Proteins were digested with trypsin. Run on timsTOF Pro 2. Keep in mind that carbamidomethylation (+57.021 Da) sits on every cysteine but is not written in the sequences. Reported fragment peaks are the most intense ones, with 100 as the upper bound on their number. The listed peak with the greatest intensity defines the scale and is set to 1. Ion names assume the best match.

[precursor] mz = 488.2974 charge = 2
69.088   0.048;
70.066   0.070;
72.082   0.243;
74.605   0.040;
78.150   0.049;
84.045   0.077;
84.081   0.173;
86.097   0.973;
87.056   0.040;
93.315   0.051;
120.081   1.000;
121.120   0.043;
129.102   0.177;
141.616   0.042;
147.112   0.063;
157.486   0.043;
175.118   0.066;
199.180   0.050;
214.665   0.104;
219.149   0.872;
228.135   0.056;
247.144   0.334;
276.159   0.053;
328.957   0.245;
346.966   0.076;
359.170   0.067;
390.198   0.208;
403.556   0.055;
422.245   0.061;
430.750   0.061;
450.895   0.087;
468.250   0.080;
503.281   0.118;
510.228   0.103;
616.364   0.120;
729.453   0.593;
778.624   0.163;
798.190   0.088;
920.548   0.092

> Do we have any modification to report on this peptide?
No, nothing to report.

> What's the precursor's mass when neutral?
974.580 Da; that is (m/z − 1.00728) times 2.

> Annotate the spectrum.
147.112 = y1, 390.198 = y3, 503.281 = y4, 616.364 = y5, 729.453 = y6, 247.144 = b2, 129.102 = y1-H2O, 219.149 = a2, 228.135 = int LN, 72.082 = V immonium, 84.045 = E-H2O immonium, 84.081 = K-NH3 immonium, 86.097 = L/I immonium, 87.056 = N immonium, 120.081 = F immonium

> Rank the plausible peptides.
FVLLLNEK
Confidence: firm, 99%

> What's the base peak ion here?
m/z: 120.081 | Ion: F immonium | Description: the immonium ion of phenylalanine